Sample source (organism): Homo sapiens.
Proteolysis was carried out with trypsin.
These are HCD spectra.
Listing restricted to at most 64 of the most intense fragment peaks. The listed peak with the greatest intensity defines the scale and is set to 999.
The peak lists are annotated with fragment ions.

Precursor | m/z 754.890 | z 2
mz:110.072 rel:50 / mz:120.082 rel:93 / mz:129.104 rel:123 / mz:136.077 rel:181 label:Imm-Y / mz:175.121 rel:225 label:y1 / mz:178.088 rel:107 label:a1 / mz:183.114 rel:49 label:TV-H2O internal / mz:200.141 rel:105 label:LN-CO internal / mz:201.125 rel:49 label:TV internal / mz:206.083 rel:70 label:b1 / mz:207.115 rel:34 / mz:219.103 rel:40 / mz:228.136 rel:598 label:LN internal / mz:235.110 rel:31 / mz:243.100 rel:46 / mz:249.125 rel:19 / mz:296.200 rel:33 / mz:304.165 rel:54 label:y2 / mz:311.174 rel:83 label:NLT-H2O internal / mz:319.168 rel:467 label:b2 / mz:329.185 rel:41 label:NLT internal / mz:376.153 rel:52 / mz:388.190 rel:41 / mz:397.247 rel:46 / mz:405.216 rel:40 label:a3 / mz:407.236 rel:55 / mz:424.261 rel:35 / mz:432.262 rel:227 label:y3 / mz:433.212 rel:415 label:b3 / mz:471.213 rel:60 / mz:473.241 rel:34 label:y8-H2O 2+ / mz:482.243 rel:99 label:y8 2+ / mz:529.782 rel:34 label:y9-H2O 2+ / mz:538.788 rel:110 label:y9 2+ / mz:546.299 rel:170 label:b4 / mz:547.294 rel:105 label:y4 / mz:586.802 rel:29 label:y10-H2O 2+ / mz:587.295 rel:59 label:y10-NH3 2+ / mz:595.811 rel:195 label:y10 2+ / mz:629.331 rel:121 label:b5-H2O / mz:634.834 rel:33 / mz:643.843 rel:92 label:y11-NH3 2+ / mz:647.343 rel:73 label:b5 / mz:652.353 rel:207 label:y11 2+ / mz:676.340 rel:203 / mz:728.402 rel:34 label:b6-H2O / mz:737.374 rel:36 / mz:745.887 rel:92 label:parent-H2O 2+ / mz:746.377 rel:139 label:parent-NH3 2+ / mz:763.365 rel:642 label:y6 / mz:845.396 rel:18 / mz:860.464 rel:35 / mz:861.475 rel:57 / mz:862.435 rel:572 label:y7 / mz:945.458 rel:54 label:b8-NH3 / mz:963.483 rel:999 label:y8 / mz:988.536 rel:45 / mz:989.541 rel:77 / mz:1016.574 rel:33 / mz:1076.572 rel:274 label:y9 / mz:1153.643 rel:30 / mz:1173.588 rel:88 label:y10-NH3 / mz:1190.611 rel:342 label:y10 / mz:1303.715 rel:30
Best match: (ac)-YLNLTVSEDKER
Posterior probability: 0.99
Lower-ranked matches: none in contention
Formula: C65H105N17O24; Calculated mass: 1507.7518 Da; Backbone bonds with an ion: 10 of 11; From protein: Histone-lysine N-methyltransferase SETMAR (SETMAR, Q53H47); Position in protein: 266-277; Organism: Homo sapiens; Neutral mass: 1507.765 Da